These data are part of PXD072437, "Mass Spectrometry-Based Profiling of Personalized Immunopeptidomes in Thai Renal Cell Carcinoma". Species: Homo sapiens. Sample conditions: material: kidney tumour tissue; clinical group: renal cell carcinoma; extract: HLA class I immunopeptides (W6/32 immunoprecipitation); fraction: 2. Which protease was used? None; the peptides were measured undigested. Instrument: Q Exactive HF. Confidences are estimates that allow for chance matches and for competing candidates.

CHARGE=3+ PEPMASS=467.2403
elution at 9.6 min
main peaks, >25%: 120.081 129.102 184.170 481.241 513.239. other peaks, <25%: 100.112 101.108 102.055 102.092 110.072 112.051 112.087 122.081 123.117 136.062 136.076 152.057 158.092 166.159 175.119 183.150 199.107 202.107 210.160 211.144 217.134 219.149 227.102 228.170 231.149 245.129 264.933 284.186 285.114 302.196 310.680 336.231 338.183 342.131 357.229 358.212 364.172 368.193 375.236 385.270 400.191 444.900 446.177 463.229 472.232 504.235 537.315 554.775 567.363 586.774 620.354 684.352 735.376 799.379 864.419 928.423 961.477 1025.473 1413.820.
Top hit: KVFPEDM(ox)AKYR, 99%
Modified residues: oxidation on M7; Elemental formula: C63H98N16O18S; Monoisotopic mass: 1398.6966 Da; Precursor mass error: +1.8 ppm; Backbone bonds with an ion: 8 of 10; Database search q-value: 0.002; Measured neutral mass: 1398.699 Da; Residues whose order the peaks leave open: K1-V2, A8-K9
Peaks accounted for: 175.119 is y1+, 338.183 is y2+, 537.315 is y4+, 684.352 is y5+, 799.379 is y6+, 400.191 is y6++, 928.423 is y7+, 1025.473 is y8+, 513.239 is y8++, 586.774 is y9++, 228.170 is b2+, 375.236 is b3+, 158.092 is y1-NH3+, 620.354 is y5-CH4SO+, 735.376 is y6-CH4SO+, 368.193 is y6-CH4SO++, 864.419 is y7-CH4SO+, 961.477 is y8-CH4SO+, 481.241 is y8-CH4SO++, 504.235 is y8-H2O++, 554.775 is y9-CH4SO++, 210.160 is b2-H2O+, 211.144 is b2-NH3+, 357.229 is b3-H2O+, 358.212 is b3-NH3+, 101.108 is a1+, 342.131 is PED internal, 102.055 is immonium E, 112.087 is immonium R-NH3, 120.081 is immonium F, 136.076 is immonium Y